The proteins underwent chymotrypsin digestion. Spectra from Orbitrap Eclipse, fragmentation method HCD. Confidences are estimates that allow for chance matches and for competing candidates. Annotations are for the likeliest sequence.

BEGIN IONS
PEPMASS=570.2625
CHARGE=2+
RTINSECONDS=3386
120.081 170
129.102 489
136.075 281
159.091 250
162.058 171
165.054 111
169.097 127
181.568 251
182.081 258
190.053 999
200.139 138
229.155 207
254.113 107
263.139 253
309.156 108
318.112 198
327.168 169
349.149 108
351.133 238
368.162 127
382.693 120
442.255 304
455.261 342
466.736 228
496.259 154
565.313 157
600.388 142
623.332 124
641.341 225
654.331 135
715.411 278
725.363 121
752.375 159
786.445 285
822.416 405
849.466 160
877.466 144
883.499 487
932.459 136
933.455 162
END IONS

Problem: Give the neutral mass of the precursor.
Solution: Computed: 1138.510 Da. Method: (m/z − 1.00728) × 2.

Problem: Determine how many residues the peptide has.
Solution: Residues: 9.

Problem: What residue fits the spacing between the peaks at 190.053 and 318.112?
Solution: The step is 128.059; glutamine (Q) has residue mass 128.059 and matches it.

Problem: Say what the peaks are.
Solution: 182.08 -> y1; 368.16 -> y2; 496.26 -> y3; 654.33 -> y5; 725.36 -> y6; 822.42 -> y7; 190.05 -> b1; 318.11 -> b2; 932.46 -> y8-H2O; 933.46 -> y8-NH3; 466.74 -> y8-H2O++; 254.11 -> b2-CH4SO; 162.06 -> a1; 169.10 -> int PA; 200.14 -> int AK; 327.17 -> int PASA; 455.26 -> int PASAK; 641.34 -> int PASAKW; 136.08 -> imm. Y; 159.09 -> imm. W

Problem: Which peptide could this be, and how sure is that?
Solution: [Acetyl]-M[Oxidation]QPASAKWY
Conf.: confident